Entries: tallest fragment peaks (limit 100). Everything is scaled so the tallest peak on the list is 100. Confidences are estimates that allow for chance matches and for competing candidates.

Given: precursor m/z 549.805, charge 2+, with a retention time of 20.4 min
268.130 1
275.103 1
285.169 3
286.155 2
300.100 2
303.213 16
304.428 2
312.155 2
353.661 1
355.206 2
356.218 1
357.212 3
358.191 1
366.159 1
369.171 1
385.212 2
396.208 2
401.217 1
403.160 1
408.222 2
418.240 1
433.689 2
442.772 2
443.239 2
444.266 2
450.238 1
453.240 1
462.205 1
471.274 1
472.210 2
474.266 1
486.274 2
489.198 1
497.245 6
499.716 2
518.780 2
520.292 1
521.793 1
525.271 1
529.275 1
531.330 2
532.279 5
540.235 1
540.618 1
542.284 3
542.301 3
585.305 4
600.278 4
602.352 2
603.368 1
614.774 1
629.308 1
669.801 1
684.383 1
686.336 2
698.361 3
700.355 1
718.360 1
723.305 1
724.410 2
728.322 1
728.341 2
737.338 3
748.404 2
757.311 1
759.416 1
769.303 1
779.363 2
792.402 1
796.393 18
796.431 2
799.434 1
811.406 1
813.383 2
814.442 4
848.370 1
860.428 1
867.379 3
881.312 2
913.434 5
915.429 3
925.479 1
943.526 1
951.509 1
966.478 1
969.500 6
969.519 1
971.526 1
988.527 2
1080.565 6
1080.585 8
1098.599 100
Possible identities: {"QRPDLADKR": 0.95}
Modifications: none; Chemical formula: C45H79N17O15; Theoretical neutral mass: 1097.5942 Da; Protein: HEAT repeat domain-containing protein (CCNA_02636, A0A0H3CB19); Organism: Caulobacter vibrioides; Cleavage: one end was not made by the enzyme; Residues the ladder does not order: Q1-R2, P3-D4, L5-A6, K8-R9
Marked peaks: [(303.213, "y2"), (418.240, "y3"), (814.442, "y7"), (285.169, "b2"), (497.245, "b4"), (796.393, "b7"), (401.217, "y3-NH3"), (700.355, "y6-NH3"), (796.431, "y7-H2O"), (779.363, "b7-NH3"), (1098.599, "precursor")]

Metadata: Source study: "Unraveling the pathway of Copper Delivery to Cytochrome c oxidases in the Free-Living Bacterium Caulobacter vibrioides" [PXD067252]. In terms of species, the sample is from Caulobacter vibrioides NA1000. Recorded for this sample: strain: NA1000; material: whole cells. Cleavage enzyme: trypsin. Spectrometer: timsTOF Pro.